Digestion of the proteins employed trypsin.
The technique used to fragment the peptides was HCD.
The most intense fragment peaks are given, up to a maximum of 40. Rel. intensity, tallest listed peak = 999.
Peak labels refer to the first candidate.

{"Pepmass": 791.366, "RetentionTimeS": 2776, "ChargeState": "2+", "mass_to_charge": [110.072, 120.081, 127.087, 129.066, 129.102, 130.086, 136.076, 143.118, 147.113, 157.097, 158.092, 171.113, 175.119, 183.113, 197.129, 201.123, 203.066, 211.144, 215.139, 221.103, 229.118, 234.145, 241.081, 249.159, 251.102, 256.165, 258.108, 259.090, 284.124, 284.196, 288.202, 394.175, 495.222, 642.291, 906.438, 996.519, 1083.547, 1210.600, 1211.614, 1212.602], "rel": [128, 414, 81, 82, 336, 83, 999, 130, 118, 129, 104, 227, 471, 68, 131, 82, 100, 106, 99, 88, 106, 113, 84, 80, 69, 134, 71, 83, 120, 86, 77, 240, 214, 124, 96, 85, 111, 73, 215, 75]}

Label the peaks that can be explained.
147.113 [y1 +K] | 234.145 [y2 +S] | 394.175 [y3 +C(+57.02)] | 495.222 [y4 +T] | 642.291 [y5 +F] | 171.113 [b2 +LG] | 284.196 [b3 +I] | 129.102 [y1-H2O] | 130.086 [y1-NH3] | 143.118 [a2] | 129.066 [int(AG)] | 203.066 [int(SD)] | 251.102 [int(YS)] | 120.081 [immonium F] | 136.076 [immonium Y]

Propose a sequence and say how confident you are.
LGIYSDAGYFTC(+57.02)SK (prob. 0.99)

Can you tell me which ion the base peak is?
For m/z 136.076, the assignment is immonium Y: the immonium ion of tyrosine.